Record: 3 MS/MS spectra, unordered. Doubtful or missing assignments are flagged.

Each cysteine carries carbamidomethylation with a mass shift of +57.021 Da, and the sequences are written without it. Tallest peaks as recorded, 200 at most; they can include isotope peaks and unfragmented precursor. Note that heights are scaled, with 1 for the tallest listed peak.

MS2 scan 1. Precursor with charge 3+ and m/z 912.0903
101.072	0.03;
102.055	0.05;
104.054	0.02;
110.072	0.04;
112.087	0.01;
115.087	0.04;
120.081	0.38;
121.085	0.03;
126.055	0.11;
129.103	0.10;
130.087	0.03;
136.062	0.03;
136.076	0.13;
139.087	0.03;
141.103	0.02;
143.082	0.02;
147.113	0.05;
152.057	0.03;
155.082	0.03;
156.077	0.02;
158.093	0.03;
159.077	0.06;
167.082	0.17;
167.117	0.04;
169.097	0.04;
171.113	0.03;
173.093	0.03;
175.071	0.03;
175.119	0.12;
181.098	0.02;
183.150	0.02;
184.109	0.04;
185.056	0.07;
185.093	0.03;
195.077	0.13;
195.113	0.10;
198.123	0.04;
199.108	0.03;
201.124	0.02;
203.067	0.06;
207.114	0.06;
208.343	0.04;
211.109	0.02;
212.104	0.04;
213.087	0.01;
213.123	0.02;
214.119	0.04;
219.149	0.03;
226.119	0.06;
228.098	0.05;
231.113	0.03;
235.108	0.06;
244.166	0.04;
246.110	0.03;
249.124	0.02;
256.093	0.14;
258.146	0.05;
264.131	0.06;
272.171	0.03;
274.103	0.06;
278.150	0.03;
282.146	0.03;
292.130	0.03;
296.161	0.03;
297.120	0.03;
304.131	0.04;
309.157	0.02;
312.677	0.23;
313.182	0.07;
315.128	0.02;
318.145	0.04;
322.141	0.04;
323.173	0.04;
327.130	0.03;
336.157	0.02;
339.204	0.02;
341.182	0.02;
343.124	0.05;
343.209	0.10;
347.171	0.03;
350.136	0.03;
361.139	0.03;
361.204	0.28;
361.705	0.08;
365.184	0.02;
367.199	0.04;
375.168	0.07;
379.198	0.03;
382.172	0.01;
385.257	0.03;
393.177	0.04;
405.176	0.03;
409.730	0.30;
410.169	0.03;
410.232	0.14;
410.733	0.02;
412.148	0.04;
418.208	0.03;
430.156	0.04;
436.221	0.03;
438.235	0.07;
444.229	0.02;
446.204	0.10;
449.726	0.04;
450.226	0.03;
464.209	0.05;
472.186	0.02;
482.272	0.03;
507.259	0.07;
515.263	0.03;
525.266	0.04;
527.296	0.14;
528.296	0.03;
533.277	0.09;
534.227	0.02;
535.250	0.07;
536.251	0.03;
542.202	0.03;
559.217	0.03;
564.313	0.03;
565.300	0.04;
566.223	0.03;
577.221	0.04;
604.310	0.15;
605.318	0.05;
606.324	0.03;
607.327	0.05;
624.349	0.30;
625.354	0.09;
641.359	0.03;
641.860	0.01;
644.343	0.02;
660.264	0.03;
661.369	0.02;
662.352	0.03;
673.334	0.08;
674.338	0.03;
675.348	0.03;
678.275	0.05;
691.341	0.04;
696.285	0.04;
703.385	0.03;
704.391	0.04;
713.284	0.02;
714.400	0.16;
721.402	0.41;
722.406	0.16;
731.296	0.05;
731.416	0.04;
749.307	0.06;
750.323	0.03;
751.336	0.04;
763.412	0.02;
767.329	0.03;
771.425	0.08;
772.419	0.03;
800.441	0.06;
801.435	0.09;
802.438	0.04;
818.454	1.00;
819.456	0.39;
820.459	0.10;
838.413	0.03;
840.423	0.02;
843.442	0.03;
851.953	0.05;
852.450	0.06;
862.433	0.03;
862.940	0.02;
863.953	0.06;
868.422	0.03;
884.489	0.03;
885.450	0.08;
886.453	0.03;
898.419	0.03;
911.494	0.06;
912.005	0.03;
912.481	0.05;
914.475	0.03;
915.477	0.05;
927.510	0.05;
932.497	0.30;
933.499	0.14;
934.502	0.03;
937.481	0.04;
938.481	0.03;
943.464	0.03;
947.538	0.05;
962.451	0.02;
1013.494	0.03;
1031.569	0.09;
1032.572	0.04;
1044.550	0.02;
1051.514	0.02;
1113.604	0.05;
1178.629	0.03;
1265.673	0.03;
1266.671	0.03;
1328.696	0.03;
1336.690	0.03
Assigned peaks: none made
Candidates: unknown
Observed mass: 2733.249 Da

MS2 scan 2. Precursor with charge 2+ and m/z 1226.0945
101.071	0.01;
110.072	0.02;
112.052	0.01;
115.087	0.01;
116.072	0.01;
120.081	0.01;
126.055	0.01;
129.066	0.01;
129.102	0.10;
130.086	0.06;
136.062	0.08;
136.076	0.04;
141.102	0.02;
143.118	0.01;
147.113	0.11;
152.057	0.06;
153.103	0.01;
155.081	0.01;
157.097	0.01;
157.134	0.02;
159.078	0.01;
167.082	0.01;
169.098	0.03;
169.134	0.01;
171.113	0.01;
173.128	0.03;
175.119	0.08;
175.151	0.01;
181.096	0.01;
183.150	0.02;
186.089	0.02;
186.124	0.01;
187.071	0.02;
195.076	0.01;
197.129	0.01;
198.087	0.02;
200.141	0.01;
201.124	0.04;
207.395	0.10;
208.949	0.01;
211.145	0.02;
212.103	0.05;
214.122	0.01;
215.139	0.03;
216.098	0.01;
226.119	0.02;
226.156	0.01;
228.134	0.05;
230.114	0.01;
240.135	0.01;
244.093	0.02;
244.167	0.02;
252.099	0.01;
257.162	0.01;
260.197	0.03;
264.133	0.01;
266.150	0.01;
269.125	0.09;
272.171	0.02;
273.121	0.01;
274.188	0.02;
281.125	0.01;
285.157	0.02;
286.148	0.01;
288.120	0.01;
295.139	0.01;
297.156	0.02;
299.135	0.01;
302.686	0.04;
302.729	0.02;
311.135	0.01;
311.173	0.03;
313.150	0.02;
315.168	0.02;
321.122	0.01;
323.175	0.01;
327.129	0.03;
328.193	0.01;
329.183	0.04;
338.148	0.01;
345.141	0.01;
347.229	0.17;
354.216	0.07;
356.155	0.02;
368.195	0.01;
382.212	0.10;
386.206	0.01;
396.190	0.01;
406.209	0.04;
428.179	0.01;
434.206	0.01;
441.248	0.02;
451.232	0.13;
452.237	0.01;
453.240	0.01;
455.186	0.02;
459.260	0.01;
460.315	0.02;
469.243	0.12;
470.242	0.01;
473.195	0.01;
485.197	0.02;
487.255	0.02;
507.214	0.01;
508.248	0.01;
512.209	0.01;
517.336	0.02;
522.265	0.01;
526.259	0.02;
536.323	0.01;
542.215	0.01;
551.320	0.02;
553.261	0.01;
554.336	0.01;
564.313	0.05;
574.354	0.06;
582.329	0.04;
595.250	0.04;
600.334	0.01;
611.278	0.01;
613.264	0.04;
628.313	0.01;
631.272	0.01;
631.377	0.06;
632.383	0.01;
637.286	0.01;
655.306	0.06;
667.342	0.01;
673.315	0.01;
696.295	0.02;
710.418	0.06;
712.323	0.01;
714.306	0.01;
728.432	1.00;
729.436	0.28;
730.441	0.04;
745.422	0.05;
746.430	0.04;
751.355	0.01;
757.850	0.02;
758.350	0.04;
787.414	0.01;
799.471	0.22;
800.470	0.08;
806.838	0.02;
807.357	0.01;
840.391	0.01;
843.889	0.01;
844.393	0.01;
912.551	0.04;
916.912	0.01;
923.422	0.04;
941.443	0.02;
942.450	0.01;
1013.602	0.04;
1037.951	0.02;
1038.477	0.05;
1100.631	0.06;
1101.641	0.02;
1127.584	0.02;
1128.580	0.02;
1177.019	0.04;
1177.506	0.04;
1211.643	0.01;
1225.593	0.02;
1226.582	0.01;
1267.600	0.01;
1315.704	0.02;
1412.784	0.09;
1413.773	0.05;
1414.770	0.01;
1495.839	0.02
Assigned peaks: 147.113 -> y1 +K, 260.197 -> y2 +I, 347.229 -> y3 +S, 460.315 -> y4 +I, 517.336 -> y5 +G, 574.354 -> y6 +G, 631.377 -> y7 +G, 728.432 -> y8 +P, 799.471 -> y9 +A, 912.551 -> y10 +L, 1013.602 -> y11 +T, 1100.631 -> y12 +S, 1412.784 -> y15 +PSQ, 228.134 -> b3 +GGI, 329.183 -> b4 +T, 386.206 -> b5 +G, 487.255 -> b6 +T, 673.315 -> b8 +GE, 129.102 -> y1-H2O, 130.086 -> y1-NH3, 710.418 -> y8-H2O, 311.173 -> b4-H2O, 368.195 -> b5-H2O, 469.243 -> b6-H2O, 526.259 -> b7-H2O, 655.306 -> b8-H2O, 712.323 -> b9-H2O, 840.391 -> b10-H2O, 941.443 -> b11-H3PO4, 1038.477 -> b12-H3PO4, 200.141 -> a3, 459.260 -> a6, 141.102 -> internal AP-CO, 143.118 -> internal GI-CO, 155.081 -> internal PG, 159.078 -> internal TG, 169.098 -> internal AP, 171.113 -> internal GI, 173.128 -> internal IS-CO, 186.089 -> internal GQ, 187.071 -> internal GE, 197.129 -> internal IT-H2O, 198.087 -> internal SQ-H2O, 201.124 -> internal IS, 212.103 -> internal PGG, 215.139 -> internal IT, 216.098 -> internal SQ, 226.119 -> internal APG, 244.093 -> internal GEG, 269.125 -> internal PGGG, 285.157 -> internal GGGI, 288.120 -> internal TGE, 295.139 -> internal PSQ-H2O, 313.150 -> internal PSQ, 315.168 -> internal GGIS, 345.141 -> internal GTGE, 382.212 -> internal PGGGI, 101.071 -> Imm-Q, 470.242 -> b6-H2O M+1, 632.383 -> y7 M+1, 729.436 -> y8 M+1, 730.441 -> y8 M+2, 800.470 -> y9 M+1, 942.450 -> b11-H3PO4 M+1, 1101.641 -> y12 M+1, 1413.773 -> y15 M+1, 1414.770 -> y15 M+2
Candidates:
1) GGITGTGEGQT[+79.9663]PSQSTLAPGGGISIK: 95%
Mods: phosphorylation on T11
Molecular formula: C99H168N29O41P
Observed mass: 2450.174 Da

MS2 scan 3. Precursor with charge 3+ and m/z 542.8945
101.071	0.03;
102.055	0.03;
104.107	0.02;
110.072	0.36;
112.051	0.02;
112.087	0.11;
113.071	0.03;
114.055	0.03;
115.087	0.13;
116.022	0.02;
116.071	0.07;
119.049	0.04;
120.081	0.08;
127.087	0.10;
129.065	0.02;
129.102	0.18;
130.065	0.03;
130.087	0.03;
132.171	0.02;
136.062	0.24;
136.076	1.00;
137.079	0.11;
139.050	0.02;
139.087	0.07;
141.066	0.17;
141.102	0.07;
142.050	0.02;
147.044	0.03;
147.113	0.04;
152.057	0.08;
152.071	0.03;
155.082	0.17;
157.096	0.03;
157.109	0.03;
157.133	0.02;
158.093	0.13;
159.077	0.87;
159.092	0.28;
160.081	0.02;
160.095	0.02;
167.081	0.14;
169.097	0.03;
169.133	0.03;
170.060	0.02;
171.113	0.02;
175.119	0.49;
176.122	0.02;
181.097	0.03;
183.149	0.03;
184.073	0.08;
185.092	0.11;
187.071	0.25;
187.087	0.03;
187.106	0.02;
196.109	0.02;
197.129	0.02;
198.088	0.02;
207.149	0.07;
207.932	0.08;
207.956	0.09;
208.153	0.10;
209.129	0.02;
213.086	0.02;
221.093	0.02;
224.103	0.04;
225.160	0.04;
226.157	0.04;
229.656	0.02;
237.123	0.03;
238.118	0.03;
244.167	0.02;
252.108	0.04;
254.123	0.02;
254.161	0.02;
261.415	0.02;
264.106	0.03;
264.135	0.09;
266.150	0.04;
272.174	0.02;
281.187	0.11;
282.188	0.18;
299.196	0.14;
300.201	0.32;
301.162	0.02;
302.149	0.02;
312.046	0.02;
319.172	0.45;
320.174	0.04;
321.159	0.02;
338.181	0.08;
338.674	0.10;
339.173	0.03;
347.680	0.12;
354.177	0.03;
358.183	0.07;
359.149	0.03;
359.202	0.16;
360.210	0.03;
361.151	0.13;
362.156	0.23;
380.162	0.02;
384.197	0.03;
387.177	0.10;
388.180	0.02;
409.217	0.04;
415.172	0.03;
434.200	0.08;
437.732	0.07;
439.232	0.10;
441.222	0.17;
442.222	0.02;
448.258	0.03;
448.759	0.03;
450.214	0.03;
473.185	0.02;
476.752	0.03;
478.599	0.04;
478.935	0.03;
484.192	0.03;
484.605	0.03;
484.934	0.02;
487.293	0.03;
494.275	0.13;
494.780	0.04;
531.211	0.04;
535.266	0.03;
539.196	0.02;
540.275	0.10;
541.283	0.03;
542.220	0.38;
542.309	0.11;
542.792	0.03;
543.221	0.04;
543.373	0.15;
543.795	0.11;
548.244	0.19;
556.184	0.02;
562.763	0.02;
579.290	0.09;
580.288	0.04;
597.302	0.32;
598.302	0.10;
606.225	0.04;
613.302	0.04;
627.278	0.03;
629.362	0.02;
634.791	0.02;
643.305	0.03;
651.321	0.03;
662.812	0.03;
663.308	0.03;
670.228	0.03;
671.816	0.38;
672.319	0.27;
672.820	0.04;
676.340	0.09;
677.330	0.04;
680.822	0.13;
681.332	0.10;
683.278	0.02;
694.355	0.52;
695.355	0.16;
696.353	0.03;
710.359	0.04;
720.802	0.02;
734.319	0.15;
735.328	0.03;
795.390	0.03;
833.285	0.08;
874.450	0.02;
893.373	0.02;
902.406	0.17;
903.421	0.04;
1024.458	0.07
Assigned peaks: 175.119 -> y1 +R, 319.172 -> y3 +GS, 434.200 -> y4 +D, 548.244 -> y5 +N, 734.319 -> y6 +W, 902.406 -> y8 +PA, 720.802 -> y13++, 187.071 -> b2 +DA, 157.109 -> y1-H2O, 158.093 -> y1-NH3, 301.162 -> y3-H2O, 302.149 -> y3-NH3, 531.211 -> y5-NH3, 359.149 -> y6-NH3++, 643.305 -> y12-H3PO4++, 671.816 -> y13-H3PO4++, 627.278 -> b7-H3PO4, 159.077 -> a2, 358.183 -> internal GGSR, 112.087 -> Imm-R-NH3, 159.092 -> Imm-W, 160.081 -> a2 M+1, 160.095 -> Imm-W M+1, 176.122 -> y1 M+1, 320.174 -> y3 M+1, 672.319 -> y13-H3PO4++ M+1, 672.820 -> y13-H3PO4++ M+2, 735.328 -> y6 M+1, 903.421 -> y8 M+1
Candidates:
1) DAGGSRT[+79.9663]PAWNDGSR: 70%
2) DAGGS[+79.9663]RTPAWNDGSR: 30%
Observed mass: 1625.662 Da

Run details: The sample material stems from Neurospora crassa. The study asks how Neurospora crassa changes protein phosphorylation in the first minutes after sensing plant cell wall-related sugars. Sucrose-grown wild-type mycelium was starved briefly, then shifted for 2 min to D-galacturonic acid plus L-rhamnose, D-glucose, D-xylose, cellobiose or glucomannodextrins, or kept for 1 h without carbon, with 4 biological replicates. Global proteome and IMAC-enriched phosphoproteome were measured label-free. The peptides were measured on Q Exactive.